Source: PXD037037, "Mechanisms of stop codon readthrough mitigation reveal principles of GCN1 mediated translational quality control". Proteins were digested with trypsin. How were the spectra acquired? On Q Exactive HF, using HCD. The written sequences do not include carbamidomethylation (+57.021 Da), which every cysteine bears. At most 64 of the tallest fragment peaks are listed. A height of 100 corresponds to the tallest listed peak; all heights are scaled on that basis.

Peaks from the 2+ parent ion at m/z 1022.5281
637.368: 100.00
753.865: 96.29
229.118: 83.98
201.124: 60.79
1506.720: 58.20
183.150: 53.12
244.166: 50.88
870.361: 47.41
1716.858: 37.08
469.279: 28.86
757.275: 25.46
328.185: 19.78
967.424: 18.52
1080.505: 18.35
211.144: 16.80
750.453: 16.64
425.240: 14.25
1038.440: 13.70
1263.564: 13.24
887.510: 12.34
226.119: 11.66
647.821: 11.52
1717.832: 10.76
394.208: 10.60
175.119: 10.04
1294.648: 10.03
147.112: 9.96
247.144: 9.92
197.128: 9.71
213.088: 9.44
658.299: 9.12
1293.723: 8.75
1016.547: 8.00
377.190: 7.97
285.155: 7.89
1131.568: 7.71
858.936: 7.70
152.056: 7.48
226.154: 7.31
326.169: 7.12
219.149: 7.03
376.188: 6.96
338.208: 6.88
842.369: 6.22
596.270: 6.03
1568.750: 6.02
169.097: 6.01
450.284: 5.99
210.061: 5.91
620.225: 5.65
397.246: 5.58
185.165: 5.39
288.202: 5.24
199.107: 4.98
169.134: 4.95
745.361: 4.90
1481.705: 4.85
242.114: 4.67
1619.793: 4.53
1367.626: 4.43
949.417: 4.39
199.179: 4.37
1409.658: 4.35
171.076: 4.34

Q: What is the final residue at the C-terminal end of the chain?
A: Lysine, written K.

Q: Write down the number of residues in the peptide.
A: Residues: 18.

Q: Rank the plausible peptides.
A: DLVPIPDYDEHIPAPQPK (0.99)

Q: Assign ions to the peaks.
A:
  147.112 y1
  244.166 y2
  469.279 y4
  637.368 y6
  750.453 y7
  887.510 y8
  1016.547 y9
  1131.568 y10
  1294.648 y11
  647.821 y11++
  1409.658 y12
  1506.720 y13
  753.865 y13++
  1619.793 y14
  1716.858 y15
  858.936 y15++
  229.118 b2
  328.185 b3
  425.240 b4
  226.154 y2-H2O
  745.361 y13-NH3++
  201.124 a2
  397.246 a4
  169.097 PA internal
  169.134 VP-CO internal
  183.150 PI-CO internal
  197.128 VP internal
  211.144 PI internal
  213.088 PD internal
  226.119 PQ internal
  326.169 IPD internal
  394.208 PAPQ internal
  757.275 PDYDEH internal